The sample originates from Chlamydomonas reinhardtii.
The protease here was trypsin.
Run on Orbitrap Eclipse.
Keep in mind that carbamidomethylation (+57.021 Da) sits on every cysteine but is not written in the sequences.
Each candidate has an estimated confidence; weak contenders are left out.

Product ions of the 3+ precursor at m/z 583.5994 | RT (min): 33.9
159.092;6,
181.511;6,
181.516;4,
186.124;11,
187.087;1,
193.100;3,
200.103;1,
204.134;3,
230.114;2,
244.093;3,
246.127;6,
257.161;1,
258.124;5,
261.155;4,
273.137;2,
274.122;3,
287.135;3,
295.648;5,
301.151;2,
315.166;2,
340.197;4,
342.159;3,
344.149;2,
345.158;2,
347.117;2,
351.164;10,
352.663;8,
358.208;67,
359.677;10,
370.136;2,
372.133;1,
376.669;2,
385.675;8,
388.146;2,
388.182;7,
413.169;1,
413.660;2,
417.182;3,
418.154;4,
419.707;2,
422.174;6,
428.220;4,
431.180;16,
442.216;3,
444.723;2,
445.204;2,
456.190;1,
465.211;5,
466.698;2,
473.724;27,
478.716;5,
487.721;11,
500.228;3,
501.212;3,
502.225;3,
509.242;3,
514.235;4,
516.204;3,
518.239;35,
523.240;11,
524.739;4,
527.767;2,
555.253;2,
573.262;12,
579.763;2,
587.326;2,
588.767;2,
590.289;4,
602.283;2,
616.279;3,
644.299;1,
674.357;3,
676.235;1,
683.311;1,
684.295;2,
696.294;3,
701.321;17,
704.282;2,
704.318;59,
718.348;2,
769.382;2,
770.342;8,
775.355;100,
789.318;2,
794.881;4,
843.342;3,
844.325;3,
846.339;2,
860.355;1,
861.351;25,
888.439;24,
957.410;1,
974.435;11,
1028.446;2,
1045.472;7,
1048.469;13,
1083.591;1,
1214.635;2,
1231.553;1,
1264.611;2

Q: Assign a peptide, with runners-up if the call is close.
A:
1. GKDGSGAQCIAWCPGGK	0.99

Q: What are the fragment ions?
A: 775.36 (y7) | 358.21 (y4) | 704.32 (y6) | 518.24 (y5) | 861.35 (b9) | 888.44 (y8) | 701.32 (b8) | 431.18 (b9 2+) | 1048.47 (y9) | 573.26 (b7) | 186.12 (b2) | 523.24 (b11 2+) | 487.72 (b10 2+) | 974.44 (b10) | 351.16 (b8 2+) | 352.66 (y6 2+) | 1045.47 (b11) | 388.18 (y7 2+) | 159.09 (imm. W) | 422.17 (b9-H2O 2+) | 246.13 (int CI-CO) | 258.12 (int AW) | 478.72 (b10-H2O 2+) | 261.16 (y3) | 340.20 (y4-H2O) | 418.15 (int AWC) | 524.74 (y9 2+) | 514.24 (b11-H2O 2+) | 501.21 (y5-NH3) | 274.12 (int CI) | 696.29 (b13 2+) | 616.28 (b12 2+) | 502.23 (b6) | 287.14 (b7 2+) | 204.13 (y2) | 843.34 (b9-H2O) | 342.16 (b8-H2O 2+) | 844.33 (b9-NH3) | 445.20 (b5) | 444.72 (y8 2+) | 345.16 (int CIA) | 344.15 (y6-NH3 2+) | 347.12 (int WC) | 555.25 (b7-H2O) | 588.77 (y10 2+) | 301.15 (b3) | 684.30 (b8-NH3) | 1028.45 (b11-NH3) | 683.31 (b8-H2O) | 372.13 (int CPGG) | 200.10 (int AQ) | 957.41 (b10-NH3) | 1231.55 (b12)

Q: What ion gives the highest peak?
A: m/z 775.355 is assigned as y7, that is, the last 7 residues (AWCPGGK), charge 1+.